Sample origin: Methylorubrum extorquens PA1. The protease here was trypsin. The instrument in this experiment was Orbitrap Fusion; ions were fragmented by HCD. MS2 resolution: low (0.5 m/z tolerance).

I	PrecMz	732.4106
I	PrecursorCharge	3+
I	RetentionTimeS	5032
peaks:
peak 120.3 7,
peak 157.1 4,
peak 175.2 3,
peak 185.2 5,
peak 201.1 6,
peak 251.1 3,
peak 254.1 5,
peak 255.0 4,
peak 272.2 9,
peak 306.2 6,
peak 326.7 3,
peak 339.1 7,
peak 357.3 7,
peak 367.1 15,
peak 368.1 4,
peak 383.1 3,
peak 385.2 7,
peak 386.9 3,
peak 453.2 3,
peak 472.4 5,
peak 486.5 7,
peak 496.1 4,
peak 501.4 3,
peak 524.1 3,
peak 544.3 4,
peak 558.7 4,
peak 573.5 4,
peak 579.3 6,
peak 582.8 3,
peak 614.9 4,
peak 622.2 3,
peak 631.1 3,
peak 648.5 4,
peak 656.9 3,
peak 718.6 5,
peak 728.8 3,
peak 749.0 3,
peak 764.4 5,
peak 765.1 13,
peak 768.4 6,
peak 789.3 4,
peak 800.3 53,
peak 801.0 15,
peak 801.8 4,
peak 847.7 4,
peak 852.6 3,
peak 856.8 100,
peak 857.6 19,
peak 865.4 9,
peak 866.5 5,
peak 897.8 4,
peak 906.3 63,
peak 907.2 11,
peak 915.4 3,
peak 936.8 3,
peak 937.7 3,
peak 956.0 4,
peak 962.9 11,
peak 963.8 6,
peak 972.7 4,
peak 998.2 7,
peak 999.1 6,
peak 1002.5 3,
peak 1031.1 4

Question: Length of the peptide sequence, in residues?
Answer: 20 residues long.

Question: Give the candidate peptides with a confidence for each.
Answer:
- EAALVLANQQADRLETLLAR (99%)

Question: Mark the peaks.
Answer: 175.2: y1, 472.4: y4, 573.5: y5, 800.3: y14(2+), 856.8: y15(2+), 906.3: y16(2+), 962.9: y17(2+), 998.2: y18(2+), 201.1: b2, 272.2: b3, 385.2: b4, 367.1: b4-H2O, 368.1: b4-H2O+i

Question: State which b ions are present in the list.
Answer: b2, b3 and b4.

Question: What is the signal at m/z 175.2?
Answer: At m/z 175.2: y1, corresponding to the last residue (R), charge 1+.

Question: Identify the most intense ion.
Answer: m/z 856.8: y15(2+), the last 15 residues (LANQQADRLETLLAR), charge 2+.